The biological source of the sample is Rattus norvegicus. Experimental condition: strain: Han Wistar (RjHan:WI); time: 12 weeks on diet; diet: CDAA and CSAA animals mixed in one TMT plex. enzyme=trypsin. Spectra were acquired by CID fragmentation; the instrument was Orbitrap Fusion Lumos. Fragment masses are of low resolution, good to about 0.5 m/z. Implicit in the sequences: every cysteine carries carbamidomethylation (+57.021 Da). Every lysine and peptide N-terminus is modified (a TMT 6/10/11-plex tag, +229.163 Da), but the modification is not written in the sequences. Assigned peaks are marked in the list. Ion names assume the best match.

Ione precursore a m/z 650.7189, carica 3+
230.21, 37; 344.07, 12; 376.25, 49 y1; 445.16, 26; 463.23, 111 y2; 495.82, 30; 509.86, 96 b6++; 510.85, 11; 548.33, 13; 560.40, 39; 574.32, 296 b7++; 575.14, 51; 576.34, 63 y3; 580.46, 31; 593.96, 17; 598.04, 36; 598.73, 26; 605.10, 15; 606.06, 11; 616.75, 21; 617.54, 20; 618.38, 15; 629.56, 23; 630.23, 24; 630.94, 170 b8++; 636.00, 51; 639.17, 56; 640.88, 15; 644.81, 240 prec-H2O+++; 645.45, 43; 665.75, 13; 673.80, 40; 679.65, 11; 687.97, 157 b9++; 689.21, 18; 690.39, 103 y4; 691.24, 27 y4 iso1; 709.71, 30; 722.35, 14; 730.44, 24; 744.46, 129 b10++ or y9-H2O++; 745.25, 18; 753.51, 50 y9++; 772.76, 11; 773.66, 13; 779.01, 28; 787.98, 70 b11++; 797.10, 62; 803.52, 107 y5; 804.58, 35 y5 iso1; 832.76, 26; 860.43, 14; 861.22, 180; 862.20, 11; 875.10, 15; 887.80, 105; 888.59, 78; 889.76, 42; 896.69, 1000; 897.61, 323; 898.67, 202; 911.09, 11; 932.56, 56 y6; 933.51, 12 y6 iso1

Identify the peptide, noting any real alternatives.
GGTSKEEINLSK - 99%

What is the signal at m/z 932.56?
Assignment for m/z 932.56: y6, i.e. the last 6 residues (EINLSK), charge 1+.